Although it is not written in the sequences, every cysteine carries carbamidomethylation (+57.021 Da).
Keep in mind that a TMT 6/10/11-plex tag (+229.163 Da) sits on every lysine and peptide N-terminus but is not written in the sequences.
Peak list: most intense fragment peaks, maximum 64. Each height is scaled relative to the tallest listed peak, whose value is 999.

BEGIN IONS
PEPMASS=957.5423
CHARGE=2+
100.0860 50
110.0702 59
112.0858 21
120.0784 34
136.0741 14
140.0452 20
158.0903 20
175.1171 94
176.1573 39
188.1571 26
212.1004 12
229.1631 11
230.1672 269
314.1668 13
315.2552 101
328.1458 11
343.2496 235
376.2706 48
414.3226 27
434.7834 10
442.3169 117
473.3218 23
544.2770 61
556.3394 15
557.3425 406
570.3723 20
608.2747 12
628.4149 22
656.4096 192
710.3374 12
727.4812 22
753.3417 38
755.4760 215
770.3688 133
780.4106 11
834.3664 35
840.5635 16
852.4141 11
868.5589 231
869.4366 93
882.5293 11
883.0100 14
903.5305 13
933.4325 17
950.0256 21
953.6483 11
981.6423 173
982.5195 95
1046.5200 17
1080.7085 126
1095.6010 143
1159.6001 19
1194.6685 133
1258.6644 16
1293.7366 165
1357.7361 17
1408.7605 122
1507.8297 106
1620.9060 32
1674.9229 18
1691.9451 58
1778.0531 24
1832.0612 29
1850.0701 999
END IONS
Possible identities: {"LVDVVLIVPETQGM(ox)R": "99%"}
Elemental formula: C82[13C]4H149N20[15N]O25S | Monoisotopic mass: 1913.0859 Da | Intensity explained: 68% | Backbone bonds with an ion: 10 of 14 | Protein: VWFA domain-containing protein (NEMVEDRAFT_v1g225879, A8DW18) | Residues: 46-60 | Taxon: Nematostella vectensis | Precursor neutral mass: 1913.070 Da | Order not fixed by the main ion series: P9-E10, T11-M14
Matched peaks: 112.0858 [imm(R-NH3)]; 158.0903 [y1-NH3]; 175.1171 [y1]; 230.1672 [whole tag]; 314.1668 [internal-VDV]; 315.2552 [a1]; 328.1458 [internal-PET]; 343.2496 [b1]; 414.3226 [a2]; 442.3169 [b2]; 544.2770 [y5-CH4SO]; 557.3425 [b3]; 608.2747 [y5]; 628.4149 [a4]; 656.4096 [b4]; 727.4812 [a5]; 755.4760 [b5]; 770.3688 [y7-CH4SO]; 834.3664 [y7]; 840.5635 [a6]; 868.5589 [b6]; 869.4366 [y8-CH4SO]; 933.4325 [y8]; 953.6483 [a7]; 981.6423 [b7]; 982.5195 [y9-CH4SO]; 1046.5200 [y9]; 1080.7085 [b8]; 1095.6010 [y10-CH4SO]; 1159.6001 [y10]; 1194.6685 [y11-CH4SO]; 1258.6644 [y11]; 1293.7366 [y12-CH4SO]; 1357.7361 [y12]; 1408.7605 [y13-CH4SO]; 1507.8297 [y14-CH4SO]

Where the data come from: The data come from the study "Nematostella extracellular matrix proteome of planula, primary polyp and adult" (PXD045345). This one is from Nematostella vectensis. Sample conditions: material: decellularized mesoglea (extracellular matrix). The proteins were cleaved with trypsin. The peptides were measured on Q Exactive.